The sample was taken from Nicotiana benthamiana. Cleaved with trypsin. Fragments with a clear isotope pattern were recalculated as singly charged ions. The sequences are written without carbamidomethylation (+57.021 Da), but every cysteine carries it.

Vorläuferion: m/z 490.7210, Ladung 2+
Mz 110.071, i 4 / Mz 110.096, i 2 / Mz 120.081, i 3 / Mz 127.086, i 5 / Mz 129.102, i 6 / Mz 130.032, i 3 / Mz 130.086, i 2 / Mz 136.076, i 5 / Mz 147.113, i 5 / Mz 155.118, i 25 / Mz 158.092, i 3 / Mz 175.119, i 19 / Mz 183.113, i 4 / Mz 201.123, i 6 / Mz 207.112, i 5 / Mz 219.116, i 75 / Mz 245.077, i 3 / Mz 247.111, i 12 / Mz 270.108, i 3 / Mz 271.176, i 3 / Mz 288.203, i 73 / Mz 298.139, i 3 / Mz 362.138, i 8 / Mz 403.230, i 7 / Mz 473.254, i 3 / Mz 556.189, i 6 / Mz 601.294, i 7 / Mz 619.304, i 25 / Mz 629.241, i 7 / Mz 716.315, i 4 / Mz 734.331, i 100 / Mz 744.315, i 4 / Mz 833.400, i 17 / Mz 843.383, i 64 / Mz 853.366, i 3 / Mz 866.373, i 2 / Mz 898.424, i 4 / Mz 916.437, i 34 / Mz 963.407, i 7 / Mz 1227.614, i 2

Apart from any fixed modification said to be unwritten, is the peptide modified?
Yes. Present: oxidation on M1.

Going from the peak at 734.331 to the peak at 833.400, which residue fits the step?
Subtraction gives 99.069, which matches the residue mass of valine (V) (99.068).

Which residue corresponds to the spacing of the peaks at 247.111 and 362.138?
Delta = 115.027; match: aspartate (D) (residue mass 115.027).

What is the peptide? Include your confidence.
M(ox)VDESDLR (99%)

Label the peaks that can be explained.
y6: 734.331
a2: 219.116
y2: 288.203
y5: 619.304
y1: 175.119
y7: 833.400
b2: 247.111
b3: 362.138
y3: 403.230
b6-CH4SO: 629.241
y5-H2O: 601.294
b2-CH4SO: 183.113
y6-H2O: 716.315
internal-DE: 245.077
b3-CH4SO: 298.139
y1-NH3: 158.092
y2-NH3: 271.176

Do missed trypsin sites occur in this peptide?
None present.

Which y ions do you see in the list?
y1, y2, y3, y5, y6 and y7.

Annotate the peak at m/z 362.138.
The signal at m/z 362.138 is annotated b3: the first 3 residues (MVD), charge 1+.

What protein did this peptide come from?
Geranylgeranyl diphosphate reductase, chloroplastic (CHLP, Q9ZS34, Nicotiana tabacum), residues 367 to 374; it is shared, with other genes numbering 4.